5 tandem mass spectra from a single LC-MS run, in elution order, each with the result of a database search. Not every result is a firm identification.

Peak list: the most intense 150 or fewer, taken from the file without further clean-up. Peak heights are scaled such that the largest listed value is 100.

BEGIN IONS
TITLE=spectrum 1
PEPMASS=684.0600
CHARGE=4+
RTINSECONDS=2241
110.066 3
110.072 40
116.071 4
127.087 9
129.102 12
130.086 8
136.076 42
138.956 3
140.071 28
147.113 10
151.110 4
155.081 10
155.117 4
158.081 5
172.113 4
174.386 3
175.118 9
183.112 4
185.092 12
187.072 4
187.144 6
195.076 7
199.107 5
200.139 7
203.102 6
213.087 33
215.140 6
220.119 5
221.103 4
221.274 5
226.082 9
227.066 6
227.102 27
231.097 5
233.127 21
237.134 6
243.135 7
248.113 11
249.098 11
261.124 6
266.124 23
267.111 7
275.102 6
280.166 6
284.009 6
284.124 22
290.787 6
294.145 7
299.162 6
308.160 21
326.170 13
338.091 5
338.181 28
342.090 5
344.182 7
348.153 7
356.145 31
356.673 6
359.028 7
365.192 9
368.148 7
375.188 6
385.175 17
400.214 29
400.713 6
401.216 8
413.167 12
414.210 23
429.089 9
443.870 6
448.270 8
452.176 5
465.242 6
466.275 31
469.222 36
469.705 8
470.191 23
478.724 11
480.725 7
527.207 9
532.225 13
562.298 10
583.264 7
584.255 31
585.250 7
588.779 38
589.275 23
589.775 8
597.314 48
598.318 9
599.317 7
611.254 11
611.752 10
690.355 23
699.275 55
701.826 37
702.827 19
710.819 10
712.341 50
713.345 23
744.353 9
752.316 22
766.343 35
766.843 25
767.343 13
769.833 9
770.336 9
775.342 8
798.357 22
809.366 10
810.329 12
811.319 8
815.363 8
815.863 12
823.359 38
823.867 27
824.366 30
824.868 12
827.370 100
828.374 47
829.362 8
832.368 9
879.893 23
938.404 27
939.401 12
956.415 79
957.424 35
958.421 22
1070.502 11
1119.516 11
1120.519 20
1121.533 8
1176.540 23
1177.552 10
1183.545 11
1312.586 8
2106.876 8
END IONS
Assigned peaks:
827.370	y6
956.415	y7
712.341	y5
597.314	y4
828.374	y6 iso1
136.076	imm. Y
110.072	imm. H
823.359	b14-H2O^2
588.779	b10-H2O^2
701.826	b12-H2O^2
957.424	y7 iso1
766.343	b13-H2O^2
213.087	b2-H2O
466.275	y3
356.145	internal PEE
824.366	b14-H2O^2 iso2
938.404	y7-H2O
823.867	b14-H2O^2 iso1
227.102	internal PE
766.843	b13-H2O^2 iso1
266.124	internal HQ
690.355	b6-H2O
879.893	y14^2
414.210	b7-H2O^2
1176.540	b10-H2O
713.345	y5 iso1
470.191	y7-NH3^2
589.275	b10-H2O^2 iso1
958.421	y7 iso2
284.124	internal GPE
798.357	y13^2
1120.519	b9-NH3
767.343	b13-H2O^2 iso2
326.170	b3-H2O
532.225	internal HQHE
129.102	y1-H2O
810.329	y6-NH3
939.401	y7-H2O iso1
413.167	internal GPEE
824.868	b14-H2O^2 iso3
1183.545	y9
1119.516	b9-H2O
478.724	b8-H2O^2
249.098	internal HE-H2O
155.081	internal GP
710.819	b12^2
147.113	y1
809.366	y6-H2O
562.298	b5-H2O
1177.552	b10-H2O iso1
770.336	y12^2 iso1
832.368	b14^2
365.192	internal VHQ
127.087	internal GP-CO
598.318	y4 iso1
769.833	y12^2
1312.586	y10
775.342	b13^2
469.705	y7-H2O^2
589.775	b10-H2O^2 iso2
130.086	y1-NH3
243.135	internal LE
344.182	b3
267.111	internal HE
583.264	y9-H2O^2
237.134	internal VH
187.144	internal TI-CO
215.140	internal TI
299.162	y4^2
203.102	a2
356.673	y5^2
231.097	b2
199.107	internal PE-CO
Plausible peptides:
1. ETIVHQHEYGPEENLEDDMYRK selected as M+1 (0.90)
Elemental formula: C117H174N32O42S | Backbone bonds with an ion: 14 of 21

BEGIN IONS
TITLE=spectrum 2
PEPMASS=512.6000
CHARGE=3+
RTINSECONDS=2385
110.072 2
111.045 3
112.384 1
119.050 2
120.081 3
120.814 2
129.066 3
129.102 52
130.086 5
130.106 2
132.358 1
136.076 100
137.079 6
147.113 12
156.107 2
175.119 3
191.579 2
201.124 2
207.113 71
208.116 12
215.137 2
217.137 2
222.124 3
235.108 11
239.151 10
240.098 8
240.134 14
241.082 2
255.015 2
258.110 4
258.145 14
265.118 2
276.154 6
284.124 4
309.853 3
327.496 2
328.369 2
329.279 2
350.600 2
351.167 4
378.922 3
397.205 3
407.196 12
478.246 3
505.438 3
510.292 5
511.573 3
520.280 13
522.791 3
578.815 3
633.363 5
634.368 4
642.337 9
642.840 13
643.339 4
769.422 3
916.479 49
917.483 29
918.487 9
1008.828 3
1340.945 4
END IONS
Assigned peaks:
136.076	imm. Y
207.113	a2
129.102	y1-H2O
916.479	y8
917.483	y8 iso1
258.145	y2-H2O
520.280	y4
642.840	y11-H2O^2 iso1
147.113	y1
208.116	a2 iso1
407.196	y3
235.108	b2
642.337	y11-H2O^2
918.487	y8 iso2
240.098	internal EQ-H2O
137.079	imm. Y iso1
276.154	y2
130.086	y1-NH3
633.363	y5
510.292	internal PADLL
284.124	internal PAD
643.339	y11-H2O^2 iso2
258.110	internal EQ
522.791	y9^2
397.205	internal PADL
130.106	y1-H2O iso1
Plausible peptides:
1. AYEQKPADLLMEK (0.90)
Elemental formula: C68H110N16O22S | Precursor error: +5.2 ppm | Backbone bonds with an ion: 8 of 12

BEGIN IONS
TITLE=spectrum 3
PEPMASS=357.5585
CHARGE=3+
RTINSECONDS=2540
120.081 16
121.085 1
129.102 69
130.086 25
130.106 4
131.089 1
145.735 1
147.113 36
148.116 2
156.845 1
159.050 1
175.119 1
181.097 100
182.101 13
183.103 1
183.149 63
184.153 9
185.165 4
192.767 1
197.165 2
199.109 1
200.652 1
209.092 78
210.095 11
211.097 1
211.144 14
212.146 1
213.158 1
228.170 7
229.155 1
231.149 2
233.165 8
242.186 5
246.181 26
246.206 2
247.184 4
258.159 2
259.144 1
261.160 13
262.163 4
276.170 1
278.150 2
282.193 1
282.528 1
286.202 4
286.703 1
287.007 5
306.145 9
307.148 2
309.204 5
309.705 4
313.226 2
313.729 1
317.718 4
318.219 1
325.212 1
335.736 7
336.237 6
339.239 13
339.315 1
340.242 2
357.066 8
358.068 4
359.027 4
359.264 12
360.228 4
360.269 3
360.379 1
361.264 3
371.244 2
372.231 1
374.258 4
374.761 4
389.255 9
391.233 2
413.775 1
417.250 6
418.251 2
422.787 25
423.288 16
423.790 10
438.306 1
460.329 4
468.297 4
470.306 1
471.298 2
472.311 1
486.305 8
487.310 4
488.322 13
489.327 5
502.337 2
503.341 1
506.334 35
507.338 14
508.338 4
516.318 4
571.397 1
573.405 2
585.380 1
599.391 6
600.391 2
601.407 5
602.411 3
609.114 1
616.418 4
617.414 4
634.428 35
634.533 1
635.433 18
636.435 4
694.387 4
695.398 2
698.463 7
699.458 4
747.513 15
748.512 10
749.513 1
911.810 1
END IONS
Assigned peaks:
209.092	b2-H2O
129.102	y1-H2O
183.149	internal PL-CO
147.113	y1
506.334	y4
634.428	y5
246.181	y2
422.787	y7^2
130.086	y1-NH3
635.433	y5 iso1
423.288	y7^2 iso1
120.081	imm. F
747.513	y6
507.338	y4 iso1
211.144	internal PL
261.160	internal FI
339.239	internal PLK
488.322	y4-H2O
359.264	y3
210.095	b2-H2O iso1
423.790	y7^2 iso2
748.512	y6 iso1
389.255	internal LKF
306.145	b3-H2O
184.153	internal PL-CO iso1
233.165	internal FI-CO
486.305	internal PLKF
698.463	internal PLKFIV
228.170	y2-H2O
599.391	internal PLKFI
242.186	internal LK
489.327	y4-H2O iso1
309.204	y5-NH3^2
130.106	y1-H2O iso1
487.310	internal PLKF iso1
374.258	y6^2
694.387	b6-H2O
317.718	y5^2
374.761	y6^2 iso1
360.228	internal FIV
247.184	y2 iso1
508.338	y4 iso2
262.163	internal FI iso1
309.705	y5-NH3^2 iso1
185.165	internal IV-CO
636.435	y5 iso2
360.269	y3 iso1
502.337	internal LKFI
307.148	b3-H2O iso1
340.242	internal PLK iso1
148.116	y1 iso1
600.391	internal PLKFI iso1
749.513	y6 iso2
318.219	y5^2 iso1
199.109	a2
276.170	internal KF
503.341	internal LKFI iso1
212.146	internal PL iso1
229.155	y2-NH3
282.193	y7^3
121.085	imm. F iso1
211.097	b2-H2O iso2
131.089	y1-NH3 iso1
213.158	internal IV
Plausible peptides:
1. EPPLKFIVK (0.99)
Elemental formula: C53H87N11O12 | Precursor error: +0.1 ppm | Backbone bonds with an ion: 7 of 8

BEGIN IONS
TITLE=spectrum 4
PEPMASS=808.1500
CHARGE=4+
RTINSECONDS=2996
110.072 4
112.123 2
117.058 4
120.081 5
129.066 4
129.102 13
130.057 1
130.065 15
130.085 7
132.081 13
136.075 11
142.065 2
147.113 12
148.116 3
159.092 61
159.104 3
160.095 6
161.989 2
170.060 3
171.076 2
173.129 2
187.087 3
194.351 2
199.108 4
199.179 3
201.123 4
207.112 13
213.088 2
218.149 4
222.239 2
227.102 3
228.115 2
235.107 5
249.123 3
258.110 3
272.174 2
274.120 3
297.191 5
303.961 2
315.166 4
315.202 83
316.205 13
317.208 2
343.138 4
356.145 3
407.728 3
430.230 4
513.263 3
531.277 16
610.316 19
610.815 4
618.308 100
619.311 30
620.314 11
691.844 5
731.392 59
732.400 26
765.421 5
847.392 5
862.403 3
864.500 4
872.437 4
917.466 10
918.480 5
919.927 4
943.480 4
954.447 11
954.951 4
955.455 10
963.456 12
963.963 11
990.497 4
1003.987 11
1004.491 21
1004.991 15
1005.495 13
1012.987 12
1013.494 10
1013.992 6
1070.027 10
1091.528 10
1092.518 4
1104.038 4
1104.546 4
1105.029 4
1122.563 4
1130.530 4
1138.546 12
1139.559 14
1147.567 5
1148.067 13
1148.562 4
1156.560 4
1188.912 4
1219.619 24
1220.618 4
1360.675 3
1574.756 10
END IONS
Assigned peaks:
618.308	y6
315.202	y3
159.092	imm. W
731.392	y7
619.311	y6 iso1
732.400	y7 iso1
1004.491	y9
531.277	y5
316.205	y3 iso1
129.102	y1-H2O
1005.495	y9 iso1
1148.067	b22-NH3^2
147.113	y1
963.456	b18^2
1012.987	b19^2
963.963	b18^2 iso1
1003.987	b19-H2O^2
954.447	b18-H2O^2
620.314	y6 iso2
917.466	y8
1091.528	y10
1013.494	b19^2 iso1
130.085	y1-NH3
160.095	imm. W iso1
1013.992	b19^2 iso2
297.191	y3-H2O
1147.567	b22-H2O^2
847.392	b8
120.081	imm. F
954.951	b18-H2O^2 iso1
218.149	y2
1156.560	b22^2
430.230	y4
201.123	y2-NH3
1104.546	b21-H2O^2 iso1
919.927	b17^2
1148.562	b22-NH3^2 iso1
110.072	imm. H
1104.038	b21-H2O^2
315.166	internal ISN
258.110	b3-H2O
513.263	y5-H2O
249.123	internal TF
148.116	y1 iso1
274.120	internal SW
213.088	internal DP
317.208	y3 iso2
Plausible peptides:
1. SSTFLSHSISNQANVHQSVISSWLSTDPAK selected as M+1 (0.30)
2. SSTFLSHSISNQAN(+0.98)VHQSVISSWLSTDPAK (0.20)
3. SSTFLSHSISN(+0.98)QANVHQSVISSWLSTDPAK (0.20)
4. SSTFLSHSISNQ(+0.98)ANVHQSVISSWLSTDPAK (0.10)

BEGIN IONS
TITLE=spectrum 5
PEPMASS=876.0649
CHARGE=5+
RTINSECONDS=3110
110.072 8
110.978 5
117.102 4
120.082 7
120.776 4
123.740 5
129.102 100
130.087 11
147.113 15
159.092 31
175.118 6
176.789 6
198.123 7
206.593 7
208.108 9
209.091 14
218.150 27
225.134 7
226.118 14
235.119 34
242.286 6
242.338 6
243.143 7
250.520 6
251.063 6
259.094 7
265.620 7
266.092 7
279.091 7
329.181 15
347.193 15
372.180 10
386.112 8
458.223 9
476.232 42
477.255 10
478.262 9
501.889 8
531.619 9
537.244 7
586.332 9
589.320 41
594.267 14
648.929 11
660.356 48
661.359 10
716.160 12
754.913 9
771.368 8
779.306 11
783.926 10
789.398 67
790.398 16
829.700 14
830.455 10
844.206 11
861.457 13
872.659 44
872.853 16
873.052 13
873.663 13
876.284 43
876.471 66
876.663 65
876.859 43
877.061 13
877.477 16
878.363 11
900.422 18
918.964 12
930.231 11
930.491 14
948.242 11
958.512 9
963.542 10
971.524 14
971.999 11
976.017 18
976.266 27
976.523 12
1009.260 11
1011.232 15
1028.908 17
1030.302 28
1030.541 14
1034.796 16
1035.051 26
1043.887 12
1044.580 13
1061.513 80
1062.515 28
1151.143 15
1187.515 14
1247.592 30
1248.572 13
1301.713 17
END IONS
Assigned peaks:
129.102	y1-H2O
1061.513	y10
789.398	y7
660.356	y6
872.659	parent-NH3^5
476.232	y4
589.320	y5
235.119	internal PH
159.092	imm. W
1247.592	y11
1062.515	y10 iso1
218.150	y2
900.422	y8-NH3
790.398	y7 iso1
872.853	parent-NH3^5 iso1
347.193	y3
147.113	y1
329.181	y3-H2O
1030.541	b17-NH3^2
594.267	b10^2
226.118	b2-NH3
873.052	parent-NH3^5 iso2
130.087	y1-NH3
971.999	y17-NH3^2
661.359	y6 iso1
477.255	b4
372.180	internal PHH
458.223	y4-H2O
110.072	imm. H
771.368	b13-H2O^2
225.134	b2-H2O
259.094	internal EE
243.143	b2
Plausible peptides:
1. KNPHHSQWGDMKLYLKLQIVKRSLEVWGSQEALEEAK (0.90)
Elemental formula: C197H311N55O56S | Precursor error: -0.4 ppm | Backbone bonds with an ion: 12 of 36

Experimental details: Taxon: Homo sapiens. For digestion, trypsin was used. Acquired with HCD fragmentation.